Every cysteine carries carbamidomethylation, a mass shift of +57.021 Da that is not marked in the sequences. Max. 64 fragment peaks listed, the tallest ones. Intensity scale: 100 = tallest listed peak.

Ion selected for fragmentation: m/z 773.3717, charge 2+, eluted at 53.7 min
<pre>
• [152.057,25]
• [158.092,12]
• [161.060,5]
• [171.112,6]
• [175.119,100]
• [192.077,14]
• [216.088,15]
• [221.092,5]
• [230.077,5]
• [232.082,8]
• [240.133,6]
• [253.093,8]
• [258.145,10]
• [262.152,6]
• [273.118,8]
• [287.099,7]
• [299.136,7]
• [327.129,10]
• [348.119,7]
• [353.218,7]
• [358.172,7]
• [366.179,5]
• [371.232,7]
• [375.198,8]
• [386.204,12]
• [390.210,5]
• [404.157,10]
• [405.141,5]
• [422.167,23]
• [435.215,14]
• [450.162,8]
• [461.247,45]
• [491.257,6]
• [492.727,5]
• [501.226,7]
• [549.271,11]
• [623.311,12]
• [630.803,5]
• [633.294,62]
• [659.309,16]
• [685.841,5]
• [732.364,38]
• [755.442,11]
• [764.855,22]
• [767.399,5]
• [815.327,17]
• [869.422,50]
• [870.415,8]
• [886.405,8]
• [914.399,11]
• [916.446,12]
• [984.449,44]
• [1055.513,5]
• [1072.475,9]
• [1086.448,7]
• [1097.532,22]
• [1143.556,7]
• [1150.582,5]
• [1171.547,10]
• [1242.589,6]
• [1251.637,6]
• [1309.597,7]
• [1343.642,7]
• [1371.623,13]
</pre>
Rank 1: (pyro)-QSGAFRENQAVAER
Posterior probability: 0.99
Mods: cyclisation to pyroglutamate on the N-terminus
Elemental formula: C64H100N22O23
Calculated mass: 1544.7332 Da
Mass error: -2.8 ppm
Share of listed intensity explained: 26%
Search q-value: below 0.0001
Taxon: Ruegeria pomeroyi
Measured neutral mass: 1544.729 Da
Peak labels: 175.12 y1, 375.20 y3, 916.45 y8, 327.13 b4, 501.23 b9(2+), 1072.48 b10, 1171.55 b11, 1242.59 b12, 1371.62 b13, 158.09 y1-NH3, 358.17 y3-NH3, 1055.51 y9-NH3, 299.14 a4, 1143.56 a11, 764.86 precursor-NH3(2+)
Looks chimeric with: GGDGYLDHVGDAQSR (2+), giving 230.08 b3, 262.15 y2, 287.10 b4, 390.21 y3, 450.16 b5, 461.25 y4, 633.29 y6, 732.36 y7, 815.33 b8, 869.42 y8, 914.40 b9, 984.45 y9, 1086.45 b11, 1097.53 y10

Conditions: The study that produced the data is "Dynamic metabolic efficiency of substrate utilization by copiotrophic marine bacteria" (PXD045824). Species in the dataset: Alteromonas macleodii and Ruegeria pomeroyi DSS-3. Recorded for this sample: strain: DSS-3; material: cells; medium: glucose + acetate. The proteins had been digested by trypsin. The measurements were made on Orbitrap Fusion.